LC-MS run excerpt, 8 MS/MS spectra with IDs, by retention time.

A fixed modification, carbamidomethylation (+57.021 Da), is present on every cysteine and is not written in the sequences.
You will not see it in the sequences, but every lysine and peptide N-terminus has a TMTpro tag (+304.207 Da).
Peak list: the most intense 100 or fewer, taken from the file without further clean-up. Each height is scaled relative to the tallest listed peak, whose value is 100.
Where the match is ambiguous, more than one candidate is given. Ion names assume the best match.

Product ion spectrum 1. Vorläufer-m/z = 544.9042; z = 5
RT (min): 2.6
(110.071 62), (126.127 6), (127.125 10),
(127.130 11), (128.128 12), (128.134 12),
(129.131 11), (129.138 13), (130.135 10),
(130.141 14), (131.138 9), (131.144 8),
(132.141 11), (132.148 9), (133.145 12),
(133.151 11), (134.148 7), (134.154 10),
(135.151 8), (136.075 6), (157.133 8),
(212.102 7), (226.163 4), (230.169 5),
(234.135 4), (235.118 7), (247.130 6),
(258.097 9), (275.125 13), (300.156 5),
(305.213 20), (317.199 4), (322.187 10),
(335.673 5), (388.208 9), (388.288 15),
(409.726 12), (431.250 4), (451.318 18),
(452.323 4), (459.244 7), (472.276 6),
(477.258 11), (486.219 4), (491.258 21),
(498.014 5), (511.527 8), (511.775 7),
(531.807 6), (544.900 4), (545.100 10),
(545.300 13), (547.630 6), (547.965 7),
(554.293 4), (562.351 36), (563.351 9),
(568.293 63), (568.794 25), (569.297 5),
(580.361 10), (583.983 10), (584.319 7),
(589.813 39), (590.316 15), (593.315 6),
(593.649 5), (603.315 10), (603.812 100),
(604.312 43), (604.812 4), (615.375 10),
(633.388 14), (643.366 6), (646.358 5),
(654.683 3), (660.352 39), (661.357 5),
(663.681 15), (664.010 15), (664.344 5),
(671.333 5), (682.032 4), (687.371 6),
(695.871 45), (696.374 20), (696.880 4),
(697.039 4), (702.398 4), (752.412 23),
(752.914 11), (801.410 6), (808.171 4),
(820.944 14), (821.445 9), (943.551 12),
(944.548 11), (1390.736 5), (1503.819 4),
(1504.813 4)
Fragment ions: 110.071 Imm-H; 126.127 reporter ion; 127.125 reporter ion; 127.130 reporter ion; 128.128 reporter ion; 128.134 reporter ion; 129.131 reporter ion; 129.138 reporter ion; 130.135 reporter ion; 130.141 reporter ion; 131.138 reporter ion; 131.144 reporter ion; 132.141 reporter ion; 132.148 reporter ion; 133.145 reporter ion; 133.151 reporter ion; 134.148 reporter ion; 134.154 reporter ion; 135.151 reporter ion; 136.075 Imm-Y; 212.102 internal PN; 226.163 y_1(2+); 235.118 internal HP; 247.130 internal HH-28; 275.125 internal HH; 305.213 tag ion; 317.199 y_3(2+); 322.187 internal AIH; 388.208 internal IHH; 409.726 b_4(2+); 451.318 y_1; 452.323 y_1 13C; 459.244 internal AIHH; 472.276 y_6(2+); 486.219 internal HHPN; 491.258 b_5(2+); 531.807 y_7-18(2+); 544.900 prec(5+); 545.100 prec(5+) 13C; 545.300 prec(5+) 13C2; 547.630 b_12(3+); 547.965 b_12(3+) 13C; 562.351 y_2; 563.351 y_2 13C; 568.293 b_7(2+); 568.794 b_7(2+) 13C; 569.297 b_7(2+) 13C2; 593.315 b_13(3+); 593.649 b_13(3+) 13C; 603.812 b_8(2+); 604.312 b_8(2+) 13C; 604.812 b_8(2+) 13C2; 615.375 y_3-18; 633.388 y_3; 660.352 b_9(2+); 663.681 b_15(3+); 664.010 b_15(3+) 13C; 664.344 b_15(3+) 13C2; 687.371 b_3-17; 695.871 b_10(2+); 696.374 b_10(2+) 13C; 696.880 b_10(2+) 13C2; 752.412 b_11(2+); 752.914 b_11(2+) 13C; 801.410 b_4-17; 820.944 b_12(2+); 821.445 b_12(2+) 13C; 943.551 y_6; 944.548 y_6 13C; 1390.736 b_10; 1503.819 b_11; 1504.813 b_11 13C
Sequence: RDQNYPGAIAIHHPNVAE[-18.0106]K
Certainty: fairly high, 85%
Share of listed intensity explained: 82%
Bond coverage: 13 of 18
Source protein: Protease 1 (P15636)
Measured neutral mass: 2719.485 Da
Residues the ladder does not order: R1-N4, P6-G7, P14-N15

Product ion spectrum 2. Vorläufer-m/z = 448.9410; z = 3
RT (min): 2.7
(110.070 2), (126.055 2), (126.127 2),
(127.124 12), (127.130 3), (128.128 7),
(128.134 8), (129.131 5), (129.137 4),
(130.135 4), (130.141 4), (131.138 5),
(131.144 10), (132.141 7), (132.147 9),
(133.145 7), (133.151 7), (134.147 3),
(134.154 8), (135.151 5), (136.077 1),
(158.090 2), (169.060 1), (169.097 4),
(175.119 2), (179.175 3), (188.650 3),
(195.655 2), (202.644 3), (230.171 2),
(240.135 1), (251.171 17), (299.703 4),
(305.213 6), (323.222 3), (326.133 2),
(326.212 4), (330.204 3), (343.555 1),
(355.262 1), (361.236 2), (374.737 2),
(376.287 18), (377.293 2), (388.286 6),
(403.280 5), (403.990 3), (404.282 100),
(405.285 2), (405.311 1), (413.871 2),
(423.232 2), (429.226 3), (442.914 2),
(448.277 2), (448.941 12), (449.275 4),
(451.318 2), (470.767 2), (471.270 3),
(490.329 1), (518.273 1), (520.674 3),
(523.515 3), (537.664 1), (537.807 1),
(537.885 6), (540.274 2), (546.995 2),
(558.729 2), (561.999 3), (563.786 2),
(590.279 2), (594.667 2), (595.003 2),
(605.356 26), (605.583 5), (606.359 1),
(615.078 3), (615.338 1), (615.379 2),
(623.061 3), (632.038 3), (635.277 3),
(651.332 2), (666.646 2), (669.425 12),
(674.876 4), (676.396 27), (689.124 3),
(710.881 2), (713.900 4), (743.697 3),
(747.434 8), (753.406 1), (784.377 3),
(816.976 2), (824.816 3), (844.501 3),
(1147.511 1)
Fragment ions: 126.127 reporter ion; 127.124 reporter ion; 127.130 reporter ion; 128.128 reporter ion; 128.134 reporter ion; 129.131 reporter ion; 129.137 reporter ion; 130.135 reporter ion; 130.141 reporter ion; 131.138 reporter ion; 131.144 reporter ion; 132.141 reporter ion; 132.147 reporter ion; 133.145 reporter ion; 133.151 reporter ion; 134.147 reporter ion; 134.154 reporter ion; 135.151 reporter ion; 169.060 internal AD[-18.0106]; 169.097 internal PA; 240.135 internal PAA; 305.213 tag ion; 376.287 a_1; 377.293 a_1 13C; 404.282 b_1; 405.285 b_1 13C; 448.941 prec(3+); 449.275 prec(3+) 13C; 451.318 y_1; 471.270 y_7(2+); 490.329 y_2-18; 605.356 y_3; 606.359 y_3 13C; 669.425 b_4; 676.396 y_4; 747.434 y_5; 844.501 y_6
Sequence: VPPAAD[-18.0106]GK
Certainty: fairly high, 85%
Share of listed intensity explained: 67%
Bond coverage: 6 of 7
Source protein: Cell cycle exit and neuronal differentiation protein 1 (CEND1, Q8N111)
Measured neutral mass: 1343.801 Da
Residues the ladder does not order: D6-G7

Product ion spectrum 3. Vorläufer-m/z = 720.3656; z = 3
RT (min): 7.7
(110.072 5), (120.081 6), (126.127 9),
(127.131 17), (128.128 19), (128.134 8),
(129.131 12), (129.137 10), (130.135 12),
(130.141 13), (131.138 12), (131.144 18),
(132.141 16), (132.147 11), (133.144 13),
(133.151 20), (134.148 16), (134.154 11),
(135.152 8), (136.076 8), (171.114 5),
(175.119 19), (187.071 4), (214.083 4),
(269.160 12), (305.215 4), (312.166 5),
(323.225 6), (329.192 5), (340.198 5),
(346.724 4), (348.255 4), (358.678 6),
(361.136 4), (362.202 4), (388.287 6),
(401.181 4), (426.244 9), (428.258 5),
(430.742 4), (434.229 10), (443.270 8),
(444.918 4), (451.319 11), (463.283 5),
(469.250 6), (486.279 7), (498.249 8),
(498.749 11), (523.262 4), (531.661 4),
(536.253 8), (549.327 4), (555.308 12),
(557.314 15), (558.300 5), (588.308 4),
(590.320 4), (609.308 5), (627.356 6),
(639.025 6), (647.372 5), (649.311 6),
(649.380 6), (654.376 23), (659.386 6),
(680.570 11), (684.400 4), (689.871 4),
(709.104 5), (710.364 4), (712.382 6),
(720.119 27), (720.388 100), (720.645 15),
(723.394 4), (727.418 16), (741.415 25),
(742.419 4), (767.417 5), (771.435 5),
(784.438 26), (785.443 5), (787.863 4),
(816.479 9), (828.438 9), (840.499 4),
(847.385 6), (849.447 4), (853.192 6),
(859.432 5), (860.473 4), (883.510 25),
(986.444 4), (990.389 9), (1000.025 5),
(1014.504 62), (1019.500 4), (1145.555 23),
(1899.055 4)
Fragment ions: 126.127 reporter ion; 127.131 reporter ion; 128.128 reporter ion; 128.134 reporter ion; 129.131 reporter ion; 129.137 reporter ion; 130.135 reporter ion; 130.141 reporter ion; 131.138 reporter ion; 131.144 reporter ion; 132.141 reporter ion; 132.147 reporter ion; 133.144 reporter ion; 133.151 reporter ion; 134.148 reporter ion; 134.154 reporter ion; 135.152 reporter ion; 136.076 Imm-Y; 171.114 internal GL; 175.119 y_1; 187.071 internal GE; 305.215 tag ion; 312.166 internal PGR[+0.9840]; 361.136 internal SSGE; 469.250 y_4-17; 486.279 y_4; 555.308 b_2; 557.314 y_5; 654.376 b_3; 723.394 b_4-18; 727.418 y_7; 741.415 b_4; 742.419 b_4 13C; 767.417 y_8-17; 784.438 y_8; 785.443 y_8 13C; 828.438 b_5; 883.510 y_9; 1014.504 b_7
Sequence: SYVSSGEMMVGGLAPGR[+0.9840]R
Certainty: fairly high, 90%
Share of listed intensity explained: 51%
Bond coverage: 11 of 17
Source protein: Glial fibrillary acidic protein (GFAP, P14136)
Measured neutral mass: 2158.075 Da
Residues the ladder does not order: S1-Y2, G6-E7, G12-L13, P15-R17

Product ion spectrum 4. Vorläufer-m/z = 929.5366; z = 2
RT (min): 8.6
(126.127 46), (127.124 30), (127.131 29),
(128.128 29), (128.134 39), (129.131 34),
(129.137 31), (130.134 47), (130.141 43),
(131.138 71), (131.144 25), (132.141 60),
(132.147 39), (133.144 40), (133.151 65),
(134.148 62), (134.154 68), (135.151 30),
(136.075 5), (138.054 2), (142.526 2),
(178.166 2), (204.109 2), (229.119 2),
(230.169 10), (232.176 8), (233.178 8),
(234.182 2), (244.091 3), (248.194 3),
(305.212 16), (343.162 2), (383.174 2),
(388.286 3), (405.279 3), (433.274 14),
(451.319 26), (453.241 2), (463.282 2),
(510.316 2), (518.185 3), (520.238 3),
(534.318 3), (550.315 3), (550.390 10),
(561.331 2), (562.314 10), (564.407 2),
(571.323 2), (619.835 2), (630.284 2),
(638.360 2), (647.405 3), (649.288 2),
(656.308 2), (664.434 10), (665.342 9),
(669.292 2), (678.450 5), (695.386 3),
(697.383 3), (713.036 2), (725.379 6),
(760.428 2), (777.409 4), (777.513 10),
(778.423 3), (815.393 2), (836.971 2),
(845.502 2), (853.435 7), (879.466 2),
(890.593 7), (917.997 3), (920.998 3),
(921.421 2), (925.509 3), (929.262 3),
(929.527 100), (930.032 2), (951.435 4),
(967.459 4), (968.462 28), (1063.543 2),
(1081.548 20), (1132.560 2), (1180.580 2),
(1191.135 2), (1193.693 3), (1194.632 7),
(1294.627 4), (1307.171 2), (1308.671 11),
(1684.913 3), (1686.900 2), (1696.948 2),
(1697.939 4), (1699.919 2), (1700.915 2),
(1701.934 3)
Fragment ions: 126.127 reporter ion; 127.124 reporter ion; 127.131 reporter ion; 128.128 reporter ion; 128.134 reporter ion; 129.131 reporter ion; 129.137 reporter ion; 130.134 reporter ion; 130.141 reporter ion; 131.138 reporter ion; 131.144 reporter ion; 132.141 reporter ion; 132.147 reporter ion; 133.144 reporter ion; 133.151 reporter ion; 134.148 reporter ion; 134.154 reporter ion; 135.151 reporter ion; 136.075 Imm-Y; 229.119 internal DL; 244.091 internal QD; 305.212 tag ion; 405.279 a_1; 433.274 b_1; 451.319 y_1; 520.238 internal YQDL; 534.318 a_2; 550.390 y_2; 562.314 b_2; 647.405 y_3-17; 664.434 y_3; 697.383 a_3; 725.379 b_3; 777.513 y_4; 853.435 b_4; 890.593 y_5; 929.527 prec(2+); 930.032 prec(2+) 13C; 951.435 b_5-17; 968.462 b_5; 1063.543 b_6-18; 1081.548 b_6; 1194.632 b_7; 1308.671 b_8
Sequence: QEYQDLLNVK
Certainty: fairly high, 90%
Share of listed intensity explained: 87%
Bond coverage: 9 of 9
Source protein: Glial fibrillary acidic protein (GFAP, P14136)
Measured neutral mass: 1857.059 Da
Residues the ladder does not order: none

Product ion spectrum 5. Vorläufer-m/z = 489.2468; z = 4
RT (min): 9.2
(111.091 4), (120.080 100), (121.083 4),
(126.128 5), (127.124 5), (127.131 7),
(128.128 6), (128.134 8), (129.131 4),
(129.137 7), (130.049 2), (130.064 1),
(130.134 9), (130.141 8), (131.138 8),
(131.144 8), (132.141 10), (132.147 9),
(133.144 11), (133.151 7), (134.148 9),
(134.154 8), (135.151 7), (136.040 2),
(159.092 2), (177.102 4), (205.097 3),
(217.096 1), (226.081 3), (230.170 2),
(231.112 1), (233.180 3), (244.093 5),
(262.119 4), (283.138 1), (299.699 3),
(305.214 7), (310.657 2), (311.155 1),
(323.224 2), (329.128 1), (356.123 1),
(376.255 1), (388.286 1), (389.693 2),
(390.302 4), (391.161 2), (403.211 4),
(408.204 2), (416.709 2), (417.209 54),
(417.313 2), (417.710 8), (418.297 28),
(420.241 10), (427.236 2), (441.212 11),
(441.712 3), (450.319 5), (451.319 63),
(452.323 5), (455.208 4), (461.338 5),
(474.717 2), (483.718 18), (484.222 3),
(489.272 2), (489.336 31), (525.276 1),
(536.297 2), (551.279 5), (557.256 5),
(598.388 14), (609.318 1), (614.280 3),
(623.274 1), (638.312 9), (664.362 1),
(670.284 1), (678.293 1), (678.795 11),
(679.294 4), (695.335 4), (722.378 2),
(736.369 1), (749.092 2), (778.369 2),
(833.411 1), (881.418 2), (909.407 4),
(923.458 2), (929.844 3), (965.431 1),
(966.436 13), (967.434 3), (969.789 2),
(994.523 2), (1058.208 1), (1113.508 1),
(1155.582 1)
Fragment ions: 120.080 Imm-F; 121.083 Imm-F 13C; 126.128 reporter ion; 127.124 reporter ion; 127.131 reporter ion; 128.128 reporter ion; 128.134 reporter ion; 129.131 reporter ion; 129.137 reporter ion; 130.134 reporter ion; 130.141 reporter ion; 131.138 reporter ion; 131.144 reporter ion; 132.141 reporter ion; 132.147 reporter ion; 133.144 reporter ion; 133.151 reporter ion; 134.148 reporter ion; 134.154 reporter ion; 135.151 reporter ion; 177.102 internal GF-28; 205.097 internal GF; 226.081 internal NE-18; 244.093 internal NE; 262.119 internal FN; 299.699 y_2(2+); 305.214 tag ion; 329.128 internal GT[-18.0106]MG; 391.161 internal FNE; 420.241 b_1; 451.319 y_1; 452.323 y_1 13C; 551.279 b_2; 598.388 y_2; 638.312 b_3; 695.335 b_4; 778.369 b_5; 881.418 a_6; 909.407 b_6; 966.436 b_7; 967.434 b_7 13C; 1113.508 b_8
Sequence: DMSGT[-18.0106]MGFNEFK
Certainty: fairly high, 90%
Share of listed intensity explained: 60%
Bond coverage: 10 of 11
Source protein: Sorcin (SRI, P30626)
Measured neutral mass: 1952.958 Da
Residues the ladder does not order: N9-E10

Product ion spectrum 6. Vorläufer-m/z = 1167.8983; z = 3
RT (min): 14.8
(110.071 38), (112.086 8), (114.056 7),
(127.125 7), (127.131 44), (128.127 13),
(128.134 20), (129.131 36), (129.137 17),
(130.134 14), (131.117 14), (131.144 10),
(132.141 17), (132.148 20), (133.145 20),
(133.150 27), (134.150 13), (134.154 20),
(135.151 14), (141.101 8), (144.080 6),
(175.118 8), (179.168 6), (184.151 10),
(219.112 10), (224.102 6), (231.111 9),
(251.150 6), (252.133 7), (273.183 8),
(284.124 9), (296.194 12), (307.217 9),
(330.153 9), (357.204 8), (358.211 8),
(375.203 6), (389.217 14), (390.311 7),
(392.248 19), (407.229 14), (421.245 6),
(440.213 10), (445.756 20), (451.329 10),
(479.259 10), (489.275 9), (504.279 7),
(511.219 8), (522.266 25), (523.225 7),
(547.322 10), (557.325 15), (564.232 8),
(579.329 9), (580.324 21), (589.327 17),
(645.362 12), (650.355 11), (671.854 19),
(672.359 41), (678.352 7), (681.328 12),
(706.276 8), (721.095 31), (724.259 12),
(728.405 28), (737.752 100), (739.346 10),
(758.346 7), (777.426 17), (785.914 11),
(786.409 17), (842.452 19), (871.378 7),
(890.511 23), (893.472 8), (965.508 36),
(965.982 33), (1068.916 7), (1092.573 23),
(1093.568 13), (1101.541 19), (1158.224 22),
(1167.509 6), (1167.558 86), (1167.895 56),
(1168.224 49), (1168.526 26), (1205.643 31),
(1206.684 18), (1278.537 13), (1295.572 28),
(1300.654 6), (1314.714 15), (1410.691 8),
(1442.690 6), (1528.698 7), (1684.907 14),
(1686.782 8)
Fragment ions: 110.071 Imm-H; 112.086 Imm-R-17; 127.125 reporter ion; 127.131 reporter ion; 128.127 reporter ion; 128.134 reporter ion; 129.131 reporter ion; 129.137 reporter ion; 130.134 reporter ion; 131.144 reporter ion; 132.141 reporter ion; 132.148 reporter ion; 133.145 reporter ion; 133.150 reporter ion; 134.150 reporter ion; 134.154 reporter ion; 135.151 reporter ion; 175.118 y_1; 479.259 internal DIHI; 522.266 y_4; 523.225 internal IMDY; 650.355 a_3; 671.854 b_9(2+); 672.359 b_9(2+) 13C; 678.352 b_3; 728.405 b_10(2+); 777.426 b_4; 785.914 b_11(2+); 786.409 b_11(2+) 13C; 842.452 b_12(2+); 890.511 b_5; 965.508 b_14(2+); 1092.573 b_7; 1093.568 b_7 13C; 1167.558 prec(3+); 1167.895 prec(3+) 13C; 1168.224 prec(3+) 13C2; 1205.643 b_8; 1278.537 y_11-17; 1295.572 y_11
Sequence: NCVVLSDIHIDIMDYIQPATCTDAEFR at M+1
Certainty: high, 99%
Share of listed intensity explained: 55%
Bond coverage: 13 of 26
Source protein: Coatomer subunit beta (COPB1, P53618)
Measured neutral mass: 3500.673 Da (M+1 peak)
Residues the ladder does not order: N1-V3, S6-D7, M13-D14, Y15-I16, Q17-D23, A24-F26

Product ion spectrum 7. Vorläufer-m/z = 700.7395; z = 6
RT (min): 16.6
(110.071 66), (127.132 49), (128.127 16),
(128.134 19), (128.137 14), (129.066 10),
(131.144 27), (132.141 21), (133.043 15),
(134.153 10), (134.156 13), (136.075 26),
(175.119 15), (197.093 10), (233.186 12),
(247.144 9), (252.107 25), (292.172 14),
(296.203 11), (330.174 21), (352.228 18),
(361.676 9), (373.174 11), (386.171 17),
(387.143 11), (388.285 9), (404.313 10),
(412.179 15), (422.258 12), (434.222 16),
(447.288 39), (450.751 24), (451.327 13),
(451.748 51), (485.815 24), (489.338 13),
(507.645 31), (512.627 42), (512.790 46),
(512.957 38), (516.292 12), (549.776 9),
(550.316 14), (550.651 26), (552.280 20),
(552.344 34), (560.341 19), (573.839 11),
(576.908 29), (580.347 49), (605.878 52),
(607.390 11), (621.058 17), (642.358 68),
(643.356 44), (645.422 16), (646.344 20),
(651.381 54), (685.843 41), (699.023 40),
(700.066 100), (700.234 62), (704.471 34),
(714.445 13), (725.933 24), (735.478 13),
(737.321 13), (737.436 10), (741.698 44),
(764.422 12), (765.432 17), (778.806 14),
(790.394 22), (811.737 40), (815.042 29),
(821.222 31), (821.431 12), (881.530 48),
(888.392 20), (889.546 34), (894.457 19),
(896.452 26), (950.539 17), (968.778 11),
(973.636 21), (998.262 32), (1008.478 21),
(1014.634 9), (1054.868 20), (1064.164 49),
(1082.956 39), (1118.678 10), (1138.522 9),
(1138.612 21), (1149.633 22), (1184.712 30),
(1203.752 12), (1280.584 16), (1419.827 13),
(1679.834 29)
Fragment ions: 110.071 Imm-H; 127.132 reporter ion; 128.127 reporter ion; 128.134 reporter ion; 128.137 reporter ion; 131.144 reporter ion; 132.141 reporter ion; 134.153 reporter ion; 134.156 reporter ion; 136.075 Imm-Y; 175.119 y_1; 373.174 internal SIGD; 447.288 b_2; 512.627 b_9(3+); 512.957 b_9(3+) 13C; 550.316 b_10(3+); 550.651 b_10(3+) 13C; 552.280 b_8(2+); 642.358 y_6; 643.356 y_6 13C; 764.422 b_5; 765.432 b_5 13C; 881.530 b_11(2+); 894.457 y_8; 998.262 b_20(3+); 1008.478 y_9; 1679.834 y_16
Sequence: AAPGYHMAKLIIKLVTSIGDVVNHDPVVGDR at M+1
Certainty: fairly high, 90%
Share of listed intensity explained: 31%
Bond coverage: 12 of 30
Source protein: Glycogen phosphorylase, brain form (PYGB, P11216)
Measured neutral mass: 4198.393 Da (M+1 peak)
Residues the ladder does not order: A1-A2, P3-Y5, H6-A8, I12-V15, T16-D20, H24-D25, P26-D30

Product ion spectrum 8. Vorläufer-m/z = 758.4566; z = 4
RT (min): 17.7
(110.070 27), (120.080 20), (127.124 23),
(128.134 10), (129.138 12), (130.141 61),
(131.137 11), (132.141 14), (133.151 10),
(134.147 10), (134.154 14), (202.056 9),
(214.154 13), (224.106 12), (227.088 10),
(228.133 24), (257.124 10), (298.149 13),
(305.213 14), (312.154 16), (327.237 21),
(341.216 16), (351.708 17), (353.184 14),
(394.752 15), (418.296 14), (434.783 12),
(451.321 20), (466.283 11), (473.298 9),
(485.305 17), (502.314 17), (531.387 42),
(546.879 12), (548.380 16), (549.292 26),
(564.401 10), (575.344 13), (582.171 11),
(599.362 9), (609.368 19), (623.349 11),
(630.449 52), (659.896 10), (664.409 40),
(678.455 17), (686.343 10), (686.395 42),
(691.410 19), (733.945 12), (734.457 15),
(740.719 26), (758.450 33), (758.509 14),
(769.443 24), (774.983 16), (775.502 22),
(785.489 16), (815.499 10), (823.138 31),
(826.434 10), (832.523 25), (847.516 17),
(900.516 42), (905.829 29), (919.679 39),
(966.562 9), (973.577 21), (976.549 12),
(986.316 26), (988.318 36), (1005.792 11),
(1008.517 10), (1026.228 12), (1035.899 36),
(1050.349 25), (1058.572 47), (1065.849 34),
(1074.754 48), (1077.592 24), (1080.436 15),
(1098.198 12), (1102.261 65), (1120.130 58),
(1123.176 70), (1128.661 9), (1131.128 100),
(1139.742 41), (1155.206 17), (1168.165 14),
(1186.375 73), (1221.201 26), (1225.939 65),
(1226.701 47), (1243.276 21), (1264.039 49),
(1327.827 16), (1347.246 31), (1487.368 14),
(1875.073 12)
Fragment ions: 127.124 reporter ion; 128.134 reporter ion; 129.138 reporter ion; 130.141 reporter ion; 131.137 reporter ion; 132.141 reporter ion; 133.151 reporter ion; 134.147 reporter ion; 134.154 reporter ion; 305.213 tag ion; 418.296 b_1; 451.321 y_1; 531.387 b_2; 564.401 y_2; 575.344 y_8(2+); 630.449 b_3; 678.455 y_3; 775.502 y_4; 815.499 y_5-17; 832.523 y_5; 1327.827 b_9
Sequence: ILVQQTLNILQQLAVAM[+15.9949]GPNIK at M+1
Certainty: fairly high, 90%
Share of listed intensity explained: 18%
Bond coverage: 10 of 21
Source protein: Cytoskeleton-associated protein 5 (CKAP5, Q14008)
Measured neutral mass: 3029.797 Da (M+1 peak)
Residues the ladder does not order: Q4-I9, L10-A14, V15-M17

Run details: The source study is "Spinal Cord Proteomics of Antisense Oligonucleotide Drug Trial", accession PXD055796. This sample is of Homo sapiens origin. Sample details: run type: fraction series; material: spinal cord tissue; extract: high-pH reversed-phase peptide fraction; fraction: 86. The protease here was trypsin. Measured on Orbitrap Astral (HCD).